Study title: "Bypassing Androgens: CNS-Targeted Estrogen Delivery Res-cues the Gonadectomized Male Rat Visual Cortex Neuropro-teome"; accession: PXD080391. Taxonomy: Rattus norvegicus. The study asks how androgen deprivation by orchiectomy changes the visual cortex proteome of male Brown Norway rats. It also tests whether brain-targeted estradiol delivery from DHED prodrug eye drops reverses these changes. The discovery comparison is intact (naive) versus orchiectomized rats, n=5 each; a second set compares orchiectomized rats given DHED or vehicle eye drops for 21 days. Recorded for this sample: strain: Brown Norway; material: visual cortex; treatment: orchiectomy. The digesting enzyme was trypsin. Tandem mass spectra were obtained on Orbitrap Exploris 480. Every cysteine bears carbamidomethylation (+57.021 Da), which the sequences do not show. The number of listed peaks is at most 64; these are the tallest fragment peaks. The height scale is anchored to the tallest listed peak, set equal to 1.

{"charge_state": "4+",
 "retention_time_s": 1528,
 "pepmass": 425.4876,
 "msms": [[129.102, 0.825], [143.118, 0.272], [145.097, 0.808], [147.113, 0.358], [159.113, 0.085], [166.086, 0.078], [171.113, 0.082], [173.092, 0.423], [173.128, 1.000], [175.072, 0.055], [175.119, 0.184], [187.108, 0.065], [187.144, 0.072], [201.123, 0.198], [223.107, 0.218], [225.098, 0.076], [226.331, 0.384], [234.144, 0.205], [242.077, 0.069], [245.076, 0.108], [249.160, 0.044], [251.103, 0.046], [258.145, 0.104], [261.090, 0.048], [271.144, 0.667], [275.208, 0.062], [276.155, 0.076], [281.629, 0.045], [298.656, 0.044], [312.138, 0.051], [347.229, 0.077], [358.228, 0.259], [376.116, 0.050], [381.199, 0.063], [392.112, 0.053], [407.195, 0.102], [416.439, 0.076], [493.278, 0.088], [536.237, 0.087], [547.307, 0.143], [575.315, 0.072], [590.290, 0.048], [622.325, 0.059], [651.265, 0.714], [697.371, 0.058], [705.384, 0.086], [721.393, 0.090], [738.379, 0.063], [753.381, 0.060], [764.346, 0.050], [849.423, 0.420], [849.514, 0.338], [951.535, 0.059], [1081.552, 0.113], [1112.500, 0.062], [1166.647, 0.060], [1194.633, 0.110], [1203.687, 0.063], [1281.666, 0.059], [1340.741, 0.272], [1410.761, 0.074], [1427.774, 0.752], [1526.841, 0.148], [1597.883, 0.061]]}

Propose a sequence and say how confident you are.
TAVSHRPGAFKAELSK [very strong, 99%]

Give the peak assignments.
147.113,y1
234.144,y2
347.229,y3
547.307,y5
1203.687,y11
1340.741,y12
1427.774,y13
1526.841,y14
1597.883,y15
173.092,b2
129.102,y1-H2O
1410.761,y13-NH3
705.384,y13-H2O++
145.097,a2
258.145,internal AVS
381.199,internal SHR
Looks chimeric with: YDEM[Oxidation]VESMKK, 3+, precursor 425.86. Ions: y2 275.208, y4 493.278, y5 622.325, y6 721.393, y9 1112.500